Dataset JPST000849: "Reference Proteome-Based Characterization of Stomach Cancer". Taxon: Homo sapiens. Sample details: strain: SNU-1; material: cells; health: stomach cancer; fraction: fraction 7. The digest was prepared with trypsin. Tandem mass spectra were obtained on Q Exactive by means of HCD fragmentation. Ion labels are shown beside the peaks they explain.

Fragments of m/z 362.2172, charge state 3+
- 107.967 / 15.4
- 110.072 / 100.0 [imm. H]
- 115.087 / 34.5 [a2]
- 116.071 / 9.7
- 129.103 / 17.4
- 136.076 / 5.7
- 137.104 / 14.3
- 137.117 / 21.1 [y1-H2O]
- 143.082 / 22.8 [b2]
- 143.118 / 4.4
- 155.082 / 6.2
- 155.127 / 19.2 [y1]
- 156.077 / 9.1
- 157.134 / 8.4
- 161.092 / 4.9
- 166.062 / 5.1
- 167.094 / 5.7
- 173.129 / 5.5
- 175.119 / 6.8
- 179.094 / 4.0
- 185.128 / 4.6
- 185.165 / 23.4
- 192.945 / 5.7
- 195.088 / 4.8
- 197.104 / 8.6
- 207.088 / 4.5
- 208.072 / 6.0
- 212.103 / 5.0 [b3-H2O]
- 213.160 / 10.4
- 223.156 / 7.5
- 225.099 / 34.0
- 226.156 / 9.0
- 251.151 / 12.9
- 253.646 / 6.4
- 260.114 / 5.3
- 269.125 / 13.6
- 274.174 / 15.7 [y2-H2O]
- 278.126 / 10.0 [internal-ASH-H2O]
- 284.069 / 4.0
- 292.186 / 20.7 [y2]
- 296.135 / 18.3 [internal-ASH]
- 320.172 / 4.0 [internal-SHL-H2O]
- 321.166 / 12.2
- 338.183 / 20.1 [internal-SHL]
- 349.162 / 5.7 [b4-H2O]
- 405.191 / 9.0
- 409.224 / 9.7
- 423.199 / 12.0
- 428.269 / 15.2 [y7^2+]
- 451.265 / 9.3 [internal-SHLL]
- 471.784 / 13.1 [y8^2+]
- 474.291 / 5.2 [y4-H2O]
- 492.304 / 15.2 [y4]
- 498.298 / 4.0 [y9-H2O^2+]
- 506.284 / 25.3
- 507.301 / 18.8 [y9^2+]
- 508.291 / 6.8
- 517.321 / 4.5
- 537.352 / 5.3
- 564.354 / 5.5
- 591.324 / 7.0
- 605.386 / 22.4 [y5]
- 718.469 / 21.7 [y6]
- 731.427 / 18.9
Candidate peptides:
1. AASHLLSIHK[Label:13C(6)15N(2)] - 99%
Modified residues: a heavy SILAC label on K10; Calculated monoisotopic mass: 1083.6280 Da; Precursor error: +1.6 ppm; Matched intensity: 51%; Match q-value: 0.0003; From protein: Gem-associated protein 5 (GEMIN5, Q8TEQ6); Location: 981-990; Measured neutral mass: 1083.630 Da